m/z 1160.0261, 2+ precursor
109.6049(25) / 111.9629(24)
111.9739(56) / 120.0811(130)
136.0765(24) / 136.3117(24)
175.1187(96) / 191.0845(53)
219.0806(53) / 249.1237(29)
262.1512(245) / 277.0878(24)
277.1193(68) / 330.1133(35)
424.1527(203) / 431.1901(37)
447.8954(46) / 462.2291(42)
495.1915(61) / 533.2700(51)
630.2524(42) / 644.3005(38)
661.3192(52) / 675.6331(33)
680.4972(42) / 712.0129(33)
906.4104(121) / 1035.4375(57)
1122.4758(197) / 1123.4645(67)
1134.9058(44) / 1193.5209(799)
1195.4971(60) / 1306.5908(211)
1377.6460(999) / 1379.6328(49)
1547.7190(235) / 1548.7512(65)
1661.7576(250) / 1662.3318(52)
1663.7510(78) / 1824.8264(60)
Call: FEM(ox)AYNGIAIASENMQAAESR - high
Modifications: oxidation on M3; Monoisotopic mass: 2318.0307 Da; Intensity explained: 79%; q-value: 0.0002; Source protein: Flagellin (TPE_2206, S5ZWC7); Neutral mass: 2318.038 Da
Assigned peaks:
- 120.0811: Imm-F
- 136.0765: Imm-Y
- 175.1187: y1
- 191.0845: int M(ox)A-CO
- 219.0806: int M(ox)A
- 249.1237: a2
- 262.1512: y2
- 277.1193: b2
- 424.1527: b3
- 431.1901: b4-CH4SO
- 462.2291: y4
- 495.1915: b4
- 533.2700: y5
- 644.3005: y6-NH3
- 661.3192: y6
- 906.4104: y8
- 1035.4375: y9
- 1122.4758: y10
- 1193.5209: y11
- 1306.5908: y12
- 1377.6460: y13
- 1547.7190: y15
- 1824.8264: y17

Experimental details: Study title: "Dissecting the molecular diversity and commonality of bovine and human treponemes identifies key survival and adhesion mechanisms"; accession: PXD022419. Cleavage enzyme: trypsin. Spectra were acquired on Q Exactive.